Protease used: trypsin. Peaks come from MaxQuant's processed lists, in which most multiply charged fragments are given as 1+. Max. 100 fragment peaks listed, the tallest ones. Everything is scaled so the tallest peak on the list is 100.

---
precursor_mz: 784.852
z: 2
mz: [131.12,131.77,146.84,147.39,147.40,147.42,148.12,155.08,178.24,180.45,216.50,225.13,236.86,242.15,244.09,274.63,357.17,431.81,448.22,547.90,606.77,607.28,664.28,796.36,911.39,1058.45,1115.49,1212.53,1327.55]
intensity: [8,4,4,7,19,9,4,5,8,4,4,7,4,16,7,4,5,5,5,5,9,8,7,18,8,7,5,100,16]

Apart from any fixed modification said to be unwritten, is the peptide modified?
Negative.

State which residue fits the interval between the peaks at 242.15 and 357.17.
Taking the difference yields 115.02, in agreement with aspartate (D), residue mass 115.03.

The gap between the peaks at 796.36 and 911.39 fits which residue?
Gap: 115.03 | Match: aspartate (D) | Residue mass: 115.03

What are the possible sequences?
1. LQDPGFDQGYGSER (prob. 99%)

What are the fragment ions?
ion	m/z
int(PG)	155.08
b2-NH3	225.13
b2	242.15
int(QD)	244.09
b3	357.17
y4	448.22
y11^2	606.77
y12^2	664.28
y7	796.36
y8	911.39
y9	1058.45
y10	1115.49
y11	1212.53
y12	1327.55

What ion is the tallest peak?
The signal at m/z 1212.53 corresponds to y11, namely the last 11 residues (PGFDQGYGSER), charge 1+.

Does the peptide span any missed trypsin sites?
No.

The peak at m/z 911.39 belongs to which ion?
At m/z 911.39 the ion is y8, which denotes the last 8 residues (DQGYGSER), charge 1+.

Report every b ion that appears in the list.
b2 and b3.